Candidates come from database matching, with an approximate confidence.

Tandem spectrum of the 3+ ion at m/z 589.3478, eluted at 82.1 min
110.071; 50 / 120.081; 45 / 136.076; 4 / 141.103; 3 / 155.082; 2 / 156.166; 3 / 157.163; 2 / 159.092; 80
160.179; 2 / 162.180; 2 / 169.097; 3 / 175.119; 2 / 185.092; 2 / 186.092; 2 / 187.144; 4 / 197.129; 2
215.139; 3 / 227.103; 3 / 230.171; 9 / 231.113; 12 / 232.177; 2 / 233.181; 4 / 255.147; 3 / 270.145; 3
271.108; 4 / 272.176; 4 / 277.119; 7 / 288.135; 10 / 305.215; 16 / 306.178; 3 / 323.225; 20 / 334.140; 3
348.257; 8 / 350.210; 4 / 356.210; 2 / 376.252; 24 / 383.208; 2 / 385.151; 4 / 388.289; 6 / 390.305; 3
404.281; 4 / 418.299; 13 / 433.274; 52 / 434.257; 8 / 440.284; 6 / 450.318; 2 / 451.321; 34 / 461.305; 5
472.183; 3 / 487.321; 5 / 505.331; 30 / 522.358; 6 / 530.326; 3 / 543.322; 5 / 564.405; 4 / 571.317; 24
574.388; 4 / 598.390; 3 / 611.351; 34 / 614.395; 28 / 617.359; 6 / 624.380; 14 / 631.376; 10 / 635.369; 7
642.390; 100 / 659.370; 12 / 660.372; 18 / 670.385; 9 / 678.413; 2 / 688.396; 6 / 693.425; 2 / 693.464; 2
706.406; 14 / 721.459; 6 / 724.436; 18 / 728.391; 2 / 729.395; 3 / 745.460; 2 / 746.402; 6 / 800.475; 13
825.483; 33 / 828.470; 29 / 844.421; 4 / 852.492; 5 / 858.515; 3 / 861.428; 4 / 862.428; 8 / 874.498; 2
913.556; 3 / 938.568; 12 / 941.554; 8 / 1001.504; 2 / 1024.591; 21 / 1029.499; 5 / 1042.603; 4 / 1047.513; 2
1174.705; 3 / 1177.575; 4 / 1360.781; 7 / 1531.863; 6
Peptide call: (tmtpro)-LSHWLTLC(cam)K(tmtpro) (almost certain, 99%)
Explained intensity: 53%
Bonds covered: 8 of 8
Protein match: HEAT repeat containing 5B (Heatr5b, A0ABK0LGW6)
Peak identities: 642.390: b3 | 159.092: immonium W | 110.071: immonium H | 611.351: y2 | 451.321: y1 | 825.483: y4 | 505.331: b2 | 828.470: b4 | 614.395: a3 | 1024.591: b6-H2O | 724.436: y3 | 305.215: tag ion | 624.380: b3-H2O | 418.299: b1 | 800.475: a4 | 938.568: y5 | 941.554: b5 | 487.321: b2-H2O | 187.144: internal LT-CO | 1042.603: b6 | 306.178: y2++ | 390.305: a1 | 215.139: internal LT | 913.556: a5 | 197.129: internal LT-H2O

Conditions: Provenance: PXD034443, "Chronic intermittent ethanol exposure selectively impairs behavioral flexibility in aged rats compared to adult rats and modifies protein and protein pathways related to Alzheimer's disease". The sample is from Rattus norvegicus. Recorded for this sample: material: hippocampus; time: young adult (8 weeks old at start); tmt mix: ethanol gavage and water gavage rats; fraction: 2. Digest: trypsin. Instrument: Q Exactive HF.